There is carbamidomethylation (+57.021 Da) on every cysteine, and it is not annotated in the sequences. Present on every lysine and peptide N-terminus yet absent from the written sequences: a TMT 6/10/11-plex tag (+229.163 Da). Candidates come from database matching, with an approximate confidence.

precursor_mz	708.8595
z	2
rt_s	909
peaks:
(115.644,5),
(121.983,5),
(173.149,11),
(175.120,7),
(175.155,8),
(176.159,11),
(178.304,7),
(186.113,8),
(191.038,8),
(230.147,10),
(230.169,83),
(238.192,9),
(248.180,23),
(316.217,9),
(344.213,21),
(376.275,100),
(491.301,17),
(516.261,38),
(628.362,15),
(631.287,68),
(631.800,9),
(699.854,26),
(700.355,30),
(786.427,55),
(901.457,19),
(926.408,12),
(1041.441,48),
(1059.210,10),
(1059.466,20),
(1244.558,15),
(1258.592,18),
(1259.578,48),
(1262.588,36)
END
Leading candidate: NGDDGTHDK
Conf.: firm
Could also be: -
Mods: only the fixed ones | Intensity explained: 67% | Backbone bonds with an ion: 6 of 8 | Residues whose order the peaks leave open: G2-D3, G5-T6
Interpreted peaks: 376.275 y1; 230.169 whole tag; 631.287 b4; 786.427 y5; 1041.441 b8; 516.261 b3; 700.355 p-H2O++ 13C; 699.854 p-H2O++; 344.213 b1; 901.457 y6; 491.301 y2; 628.362 y3; 926.408 b7; 316.217 a1

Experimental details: The study covers Homo sapiens and Mus musculus. The digestion used trypsin. Dissociation method: HCD.